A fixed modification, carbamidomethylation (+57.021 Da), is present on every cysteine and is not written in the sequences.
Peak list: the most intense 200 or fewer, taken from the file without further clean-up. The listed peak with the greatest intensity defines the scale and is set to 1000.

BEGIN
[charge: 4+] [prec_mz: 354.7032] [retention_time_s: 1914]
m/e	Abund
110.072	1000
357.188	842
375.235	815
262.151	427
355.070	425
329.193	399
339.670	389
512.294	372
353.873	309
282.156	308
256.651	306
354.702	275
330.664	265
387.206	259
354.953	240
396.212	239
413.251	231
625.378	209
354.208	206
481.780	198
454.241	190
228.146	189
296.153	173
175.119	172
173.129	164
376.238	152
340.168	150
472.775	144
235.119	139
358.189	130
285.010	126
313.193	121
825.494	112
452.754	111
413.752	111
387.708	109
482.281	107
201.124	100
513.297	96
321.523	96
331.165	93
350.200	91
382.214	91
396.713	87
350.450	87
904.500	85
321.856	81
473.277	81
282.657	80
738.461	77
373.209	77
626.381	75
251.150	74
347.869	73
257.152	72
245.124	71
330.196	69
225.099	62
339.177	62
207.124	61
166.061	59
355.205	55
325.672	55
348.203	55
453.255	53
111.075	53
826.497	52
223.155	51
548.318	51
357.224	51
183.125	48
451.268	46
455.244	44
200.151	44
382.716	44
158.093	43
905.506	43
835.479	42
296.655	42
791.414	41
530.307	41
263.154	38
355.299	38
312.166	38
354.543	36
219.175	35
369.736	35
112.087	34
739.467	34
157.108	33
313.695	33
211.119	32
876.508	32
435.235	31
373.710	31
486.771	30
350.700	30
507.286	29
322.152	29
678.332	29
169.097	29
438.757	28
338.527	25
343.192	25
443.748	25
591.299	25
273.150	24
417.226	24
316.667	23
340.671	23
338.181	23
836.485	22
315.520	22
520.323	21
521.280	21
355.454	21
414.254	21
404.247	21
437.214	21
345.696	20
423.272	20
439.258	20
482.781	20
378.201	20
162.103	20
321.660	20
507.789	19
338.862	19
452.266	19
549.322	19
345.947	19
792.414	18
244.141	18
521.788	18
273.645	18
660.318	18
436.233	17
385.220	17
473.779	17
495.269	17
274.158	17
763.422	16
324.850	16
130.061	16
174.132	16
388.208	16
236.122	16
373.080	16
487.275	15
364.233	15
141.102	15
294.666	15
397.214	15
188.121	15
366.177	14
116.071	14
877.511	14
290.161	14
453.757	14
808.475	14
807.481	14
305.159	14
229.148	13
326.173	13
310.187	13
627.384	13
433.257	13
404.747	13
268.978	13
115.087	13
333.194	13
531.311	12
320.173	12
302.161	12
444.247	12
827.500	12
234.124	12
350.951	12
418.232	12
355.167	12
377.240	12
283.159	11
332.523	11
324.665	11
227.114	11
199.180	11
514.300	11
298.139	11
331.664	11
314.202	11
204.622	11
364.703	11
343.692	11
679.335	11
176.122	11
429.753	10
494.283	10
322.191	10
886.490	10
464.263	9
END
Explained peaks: y1 (175.119) | y2 (262.151) | y3 (375.235) | y3(2+) (188.121) | y4 (512.294) | y4(2+) (256.651) | y5 (625.378) | y5(2+) (313.193) | y6 (738.461) | y6(2+) (369.736) | y7 (825.494) | y7(2+) (413.251) | y8(2+) (481.780) | y8(3+) (321.523) | y9(2+) (530.307) | b2 (228.146) | b3 (357.188) | b4 (454.241) | b5 (591.299) | b5(2+) (296.153) | b6 (678.332) | b6(2+) (339.670) | b7 (791.414) | b7(2+) (396.212) | b8 (904.500) | b8(2+) (452.754) | b9(2+) (521.280) | y1-H2O (157.108) | y1-NH3 (158.093) | y2-H2O (244.141) | y2-NH3 (245.124) | y3-H2O (357.224) | y4-H2O (494.283) | y4-NH3 (495.269) | y7-H2O (807.481) | y7-NH3 (808.475) | y7-H2O(2+) (404.247) | y8-H2O(2+) (472.775) | b2-NH3 (211.119) | b3-H2O (339.177) | b4-H2O (436.233) | b4-NH3 (437.214) | b6-H2O (660.318) | b6-H2O(2+) (330.664) | b7-H2O(2+) (387.206) | b8-H2O (886.490) | b8-H2O(2+) (443.748) | a2 (200.151) | a3 (329.193) | a7 (763.422) | a8 (876.508) | p-H2O(4+) (350.200) | p-NH3(4+) (350.450) | p(4+) (354.702) | internal-SL-CO (173.129) | internal-SL (201.124) | internal-PH-CO (207.124) | internal-LH-CO (223.155) | internal-HS (225.099) | internal-PH (235.119) | internal-LH (251.150) | internal-AEP (298.139) | internal-HSL-H2O (320.173) | internal-PHS (322.152) | internal-HSL (338.181) | internal-LLH (364.233) | internal-PHSL (435.235) | internal-HSLL (451.268) | internal-PHSLL (548.318) | Imm-H (110.072) | Imm-R-NH3 (112.087) | Imm-H M+1 (111.075) | internal-SL-CO M+1 (174.132) | y1 M+1 (176.122) | b2 M+1 (229.148) | internal-PH M+1 (236.122) | y4(2+) M+1 (257.152) | y2 M+1 (263.154) | b5(2+) M+1 (296.655) | y5(2+) M+1 (313.695) | y8(3+) M+1 (321.856) | y8(3+) M+2 (322.191) | a3 M+1 (330.196) | b6-H2O(2+) M+1 (331.165) | b6-H2O(2+) M+2 (331.664) | b6(2+) M+1 (340.168) | b6(2+) M+2 (340.671) | p-NH3(4+) M+1 (350.700) | p-NH3(4+) M+2 (350.951) | p(4+) M+1 (354.953) | p(4+) M+2 (355.205) | p(4+) M+3 (355.454) | b3 M+1 (358.189) | y3 M+1 (376.238) | y3 M+2 (377.240) | b7-H2O(2+) M+1 (387.708) | b7-H2O(2+) M+2 (388.208) | b7(2+) M+1 (396.713) | b7(2+) M+2 (397.214) | y7-H2O(2+) M+1 (404.747) | y7(2+) M+1 (413.752) | y7(2+) M+2 (414.254) | b8-H2O(2+) M+1 (444.247) | b8(2+) M+1 (453.255) | b8(2+) M+2 (453.757) | b4 M+1 (455.244) | y8-H2O(2+) M+1 (473.277) | y8-H2O(2+) M+2 (473.779) | y8(2+) M+1 (482.281) | y8(2+) M+2 (482.781) | y4 M+1 (513.297) | y4 M+2 (514.300) | internal-PHSLL M+1 (549.322) | y5 M+1 (626.381) | y5 M+2 (627.384) | b6 M+1 (679.335) | y6 M+1 (739.467) | b7 M+1 (792.414) | y7 M+1 (826.497) | y7 M+2 (827.500) | a8 M+1 (877.511) | b8 M+1 (905.506)
Best candidate: RAEPHSLLHLSR (confident)
Modified residues: none
Precursor error: +3.1 ppm
Explained intensity: 79%
Backbone bonds with an ion: 10 of 11
Taxon: Homo sapiens
Observed mass: 1414.784 Da

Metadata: Sample source (organism): Homo sapiens. Enzymatic digestion was performed using trypsin. Method used for fragmentation: HCD.